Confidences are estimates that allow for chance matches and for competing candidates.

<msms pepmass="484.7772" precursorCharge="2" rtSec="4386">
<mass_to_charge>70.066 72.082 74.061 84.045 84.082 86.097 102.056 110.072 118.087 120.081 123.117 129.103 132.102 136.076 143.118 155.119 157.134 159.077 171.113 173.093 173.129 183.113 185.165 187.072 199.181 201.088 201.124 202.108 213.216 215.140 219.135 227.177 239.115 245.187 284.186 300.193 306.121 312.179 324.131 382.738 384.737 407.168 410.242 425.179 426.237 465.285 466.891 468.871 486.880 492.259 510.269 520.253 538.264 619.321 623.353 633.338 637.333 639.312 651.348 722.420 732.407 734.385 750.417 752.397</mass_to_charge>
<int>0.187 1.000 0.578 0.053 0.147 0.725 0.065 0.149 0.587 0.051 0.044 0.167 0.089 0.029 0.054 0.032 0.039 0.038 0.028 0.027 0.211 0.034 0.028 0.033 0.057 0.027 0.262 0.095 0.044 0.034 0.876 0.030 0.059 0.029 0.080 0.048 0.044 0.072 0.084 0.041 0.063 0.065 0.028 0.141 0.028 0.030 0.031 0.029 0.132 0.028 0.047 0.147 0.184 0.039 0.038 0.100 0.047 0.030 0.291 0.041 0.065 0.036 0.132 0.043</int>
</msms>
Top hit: GEHTLLVTV (almost certain)
Molecular formula: C43H73N11O14
Theoretical neutral mass: 967.5338 Da
Protein match: Ragulator complex protein LAMTOR4 (LAMTOR4, Q0VGL1)
Residues: 71-79
Species: Homo sapiens
Observed mass: 967.540 Da
Order not shown by the fragments: G1-E2
Marked peaks: 118.087 is y1 | 219.135 is y2 | 187.072 is b2 | 324.131 is b3 | 425.179 is b4 | 538.264 is b5 | 651.348 is b6 | 750.417 is b7 | 426.237 is b8 2+ | 201.124 is y2-H2O | 300.193 is y3-H2O | 382.738 is y7-H2O 2+ | 306.121 is b3-H2O | 407.168 is b4-H2O | 520.253 is b5-H2O | 633.338 is b6-H2O | 732.407 is b7-H2O | 159.077 is a2 | 510.269 is a5 | 623.353 is a6 | 722.420 is a7 | 199.181 is int. LL-CO | 215.140 is int. TL | 227.177 is int. LL | 239.115 is int. HT | 465.285 is int. HTLL | 72.082 is immonium V | 74.061 is immonium T | 84.045 is immonium E-H2O | 86.097 is immonium L/I | 102.056 is immonium E | 110.072 is immonium H

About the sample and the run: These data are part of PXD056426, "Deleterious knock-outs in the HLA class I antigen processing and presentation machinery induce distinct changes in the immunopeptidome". Sample source (organism): Homo sapiens. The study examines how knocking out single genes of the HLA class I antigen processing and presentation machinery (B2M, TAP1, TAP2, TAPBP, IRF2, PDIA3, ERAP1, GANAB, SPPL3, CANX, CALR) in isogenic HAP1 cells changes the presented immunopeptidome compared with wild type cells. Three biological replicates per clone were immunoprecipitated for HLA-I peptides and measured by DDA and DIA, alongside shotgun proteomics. Recorded for this sample: strain: HAP1; material: cultured cells; extract: HLA class I immunopeptides (W6/32 immunoprecipitation). The analysis was done without digesting the sample with a protease. Data were collected with HCD fragmentation on Q Exactive HF.